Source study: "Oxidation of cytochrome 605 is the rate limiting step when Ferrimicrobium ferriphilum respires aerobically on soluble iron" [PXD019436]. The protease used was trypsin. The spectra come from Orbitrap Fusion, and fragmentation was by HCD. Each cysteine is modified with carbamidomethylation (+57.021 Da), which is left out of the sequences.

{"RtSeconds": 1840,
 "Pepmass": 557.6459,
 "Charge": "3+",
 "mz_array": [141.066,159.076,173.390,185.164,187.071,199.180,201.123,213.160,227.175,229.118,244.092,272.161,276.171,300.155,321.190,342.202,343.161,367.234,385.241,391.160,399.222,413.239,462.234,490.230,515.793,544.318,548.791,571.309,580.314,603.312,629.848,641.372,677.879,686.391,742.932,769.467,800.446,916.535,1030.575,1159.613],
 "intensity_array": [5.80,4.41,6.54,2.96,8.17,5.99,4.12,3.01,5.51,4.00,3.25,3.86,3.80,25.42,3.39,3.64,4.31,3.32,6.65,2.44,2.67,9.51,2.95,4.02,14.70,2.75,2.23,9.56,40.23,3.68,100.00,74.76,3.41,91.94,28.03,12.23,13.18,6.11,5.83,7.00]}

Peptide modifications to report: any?
No, none to report.

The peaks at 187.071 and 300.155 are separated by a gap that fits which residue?
Observed difference: 113.084. Matching residue: leucine or isoleucine (L/I). Residue mass: 113.084.

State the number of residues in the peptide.
15 amino acid residues.

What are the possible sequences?
ADILVENFKPGQIAR
Confidence: confident, 99%

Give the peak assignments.
159.076	a2
185.164	internal LV-CO
187.071	b2
199.180	internal IL-CO
201.123	internal DI-CO
213.160	internal LV
227.175	internal IL
229.118	internal DI
244.092	internal EN
272.161	a3
276.171	internal FK
300.155	b3
321.190	y6++
342.202	internal DIL
343.161	internal VEN
385.241	y7++
391.160	internal ENF
413.239	b4
490.230	internal VENF
515.793	y9++
544.318	y5
571.309	y10-H2O++
580.314	y10++
629.848	y11++
641.372	y6
677.879	y12-NH3++
686.391	y12++
742.932	y13++
769.467	y7
800.446	y14++
916.535	y8
1159.613	y10

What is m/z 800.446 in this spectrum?
The signal at m/z 800.446 is annotated y14++: the last 14 residues (DILVENFKPGQIAR), charge 2+.

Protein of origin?
Succinyl-CoA:(R)-benzylsuccinate CoA-transferase subunit BbsF (bbsF3, A0A0D8FS23), residues 100 to 114.